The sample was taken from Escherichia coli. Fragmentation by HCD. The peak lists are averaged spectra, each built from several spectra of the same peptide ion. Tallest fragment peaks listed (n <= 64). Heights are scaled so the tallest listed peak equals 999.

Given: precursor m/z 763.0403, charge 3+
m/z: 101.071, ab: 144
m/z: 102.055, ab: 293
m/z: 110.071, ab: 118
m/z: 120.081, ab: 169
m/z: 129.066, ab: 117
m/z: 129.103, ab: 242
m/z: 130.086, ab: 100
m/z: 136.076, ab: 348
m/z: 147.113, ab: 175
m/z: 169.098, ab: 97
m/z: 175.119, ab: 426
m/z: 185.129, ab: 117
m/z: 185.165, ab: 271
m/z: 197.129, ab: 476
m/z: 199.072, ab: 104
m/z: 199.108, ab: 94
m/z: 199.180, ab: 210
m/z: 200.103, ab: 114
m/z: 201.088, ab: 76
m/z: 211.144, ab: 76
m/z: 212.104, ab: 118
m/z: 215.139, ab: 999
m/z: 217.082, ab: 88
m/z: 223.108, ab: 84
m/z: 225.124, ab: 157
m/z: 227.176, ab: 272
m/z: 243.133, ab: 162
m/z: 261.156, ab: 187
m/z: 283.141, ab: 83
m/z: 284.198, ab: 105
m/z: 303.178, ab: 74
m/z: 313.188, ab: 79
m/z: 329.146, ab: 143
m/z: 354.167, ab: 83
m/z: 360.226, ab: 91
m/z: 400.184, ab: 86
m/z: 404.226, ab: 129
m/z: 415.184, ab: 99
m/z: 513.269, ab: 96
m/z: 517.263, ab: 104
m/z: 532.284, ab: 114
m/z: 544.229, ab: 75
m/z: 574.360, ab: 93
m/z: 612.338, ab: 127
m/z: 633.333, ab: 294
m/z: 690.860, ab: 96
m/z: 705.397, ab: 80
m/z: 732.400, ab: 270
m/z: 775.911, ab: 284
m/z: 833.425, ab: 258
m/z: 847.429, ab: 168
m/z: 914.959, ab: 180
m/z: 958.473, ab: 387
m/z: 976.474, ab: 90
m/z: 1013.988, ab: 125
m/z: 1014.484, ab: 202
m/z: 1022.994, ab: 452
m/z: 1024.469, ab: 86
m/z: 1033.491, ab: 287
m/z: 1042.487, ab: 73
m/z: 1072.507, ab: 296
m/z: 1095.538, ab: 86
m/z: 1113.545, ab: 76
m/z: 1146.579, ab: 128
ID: EIESYDAVLVLGEDVTQTGAR + a sodium ion in place of a proton (+21.982 Da) (site open)
Estimated probability: 0.99
Not ruled out: n/a
From protein: NADH-quinone oxidoreductase subunit G (nuoG, P33602)
Peak annotations:
a2 215.139
y19²⁺ 1022.994
y1 175.119
y18²⁺ 958.473
immonium Y 136.076
y6 633.333
a1 102.055
y10 1033.491
y7 732.400
y16²⁺ 833.425
y19-NH3²⁺ 1014.484
y17²⁺ 914.959
y8 847.429
b2 243.133
b2-H2O 225.124
immonium Q 101.071
y4 404.226
y11 1146.579
y19-H2O²⁺ 1013.988
internal-GA 129.066
y5 532.284
internal-AVL 284.198
internal-ES-H2O 199.072
internal-LGED 415.184
y9 976.474
internal-ES 217.082
b9-H2O 1024.469
b3-H2O 354.167
y3 303.178